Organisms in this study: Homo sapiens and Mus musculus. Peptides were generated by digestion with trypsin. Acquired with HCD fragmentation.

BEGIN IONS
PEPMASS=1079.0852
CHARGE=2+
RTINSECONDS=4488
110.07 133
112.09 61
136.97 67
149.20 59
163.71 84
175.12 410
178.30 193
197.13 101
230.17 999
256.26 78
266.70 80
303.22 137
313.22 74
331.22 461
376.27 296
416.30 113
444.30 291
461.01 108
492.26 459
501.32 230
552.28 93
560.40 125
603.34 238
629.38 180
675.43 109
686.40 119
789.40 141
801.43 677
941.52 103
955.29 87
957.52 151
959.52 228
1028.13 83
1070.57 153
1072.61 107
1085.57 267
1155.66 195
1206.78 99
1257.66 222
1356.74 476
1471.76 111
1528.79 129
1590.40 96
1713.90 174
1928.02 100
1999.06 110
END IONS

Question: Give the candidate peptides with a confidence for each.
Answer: {"(+229.16)-TLGQGDVGQLGLGESVLER": "99%"}

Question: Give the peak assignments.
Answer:
112.09: imm R-NH3
175.12: y1
230.17: intact tag
303.22: a1
331.22: b1
416.30: a2
444.30: b2
501.32: b3
603.34: y5
629.38: b4
686.40: b5
789.40: y7
801.43: b6
957.52: b8
959.52: y9
1070.57: p-NH3++
1072.61: y10
1085.57: b9
1257.66: y12
1356.74: y13
1471.76: y14
1528.79: y15
1713.90: y17

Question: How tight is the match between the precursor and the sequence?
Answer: Compared with the calculated m/z (1079.0893), the error amounts to -3.8 ppm.

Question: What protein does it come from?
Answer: Regulator of chromosome condensation (Rcc1, Q8VE37, Mus musculus), residues 39 to 57.

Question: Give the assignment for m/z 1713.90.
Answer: The identity of the m/z 1713.90 peak is y17: the last 17 residues (GQGDVGQLGLGESVLER), charge 1+.

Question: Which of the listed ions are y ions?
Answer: y1, y5, y7, y9, y10, y12, y13, y14, y15 and y17.